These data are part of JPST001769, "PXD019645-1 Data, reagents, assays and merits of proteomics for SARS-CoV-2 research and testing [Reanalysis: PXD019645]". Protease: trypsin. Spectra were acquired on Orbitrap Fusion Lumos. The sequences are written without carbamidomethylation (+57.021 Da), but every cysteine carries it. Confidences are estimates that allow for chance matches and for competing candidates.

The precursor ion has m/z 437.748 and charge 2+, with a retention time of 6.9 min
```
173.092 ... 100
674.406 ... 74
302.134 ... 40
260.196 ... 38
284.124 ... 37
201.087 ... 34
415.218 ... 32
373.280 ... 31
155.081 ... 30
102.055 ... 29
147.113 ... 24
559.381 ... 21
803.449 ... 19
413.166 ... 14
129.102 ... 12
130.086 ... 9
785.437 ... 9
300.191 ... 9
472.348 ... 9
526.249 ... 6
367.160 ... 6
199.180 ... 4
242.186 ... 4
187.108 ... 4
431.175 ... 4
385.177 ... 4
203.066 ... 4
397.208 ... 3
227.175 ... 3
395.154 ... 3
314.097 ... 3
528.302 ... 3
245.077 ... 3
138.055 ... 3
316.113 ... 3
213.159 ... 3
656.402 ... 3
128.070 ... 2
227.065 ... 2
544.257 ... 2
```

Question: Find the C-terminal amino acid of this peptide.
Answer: Residue: lysine (K).

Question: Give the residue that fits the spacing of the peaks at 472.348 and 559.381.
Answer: The step is 87.033; serine (S) has residue mass 87.032 and matches it.

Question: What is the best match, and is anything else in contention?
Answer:
1. AEDSVLLK (secure)

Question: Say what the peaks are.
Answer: 102.055 [immonium E]; 129.102 [y1-H2O]; 130.086 [y1-NH3]; 147.113 [y1]; 173.092 [a2]; 187.108 [int(SV)]; 199.180 [int(LL-CO)]; 201.087 [b2]; 203.066 [int(DS)]; 213.159 [int(VL)]; 227.065 [int(ED-H2O)]; 227.175 [int(LL)]; 242.186 [y2-H2O]; 245.077 [int(ED)]; 260.196 [y2]; 284.124 [int(DSV-H2O)]; 300.191 [int(SVL)]; 302.134 [int(DSV)]; 316.113 [b3]; 373.280 [y3]; 415.218 [int(DSVL)]; 431.175 [int(EDSV)]; 472.348 [y4]; 559.381 [y5]; 656.402 [y6-H2O]; 674.406 [y6]; 785.437 [y7-H2O]; 803.449 [y7]

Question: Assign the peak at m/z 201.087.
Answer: m/z 201.087 is labelled b2, which refers to the first 2 residues (AE), charge 1+.

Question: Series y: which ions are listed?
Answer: y1, y2, y3, y4, y5, y6 and y7.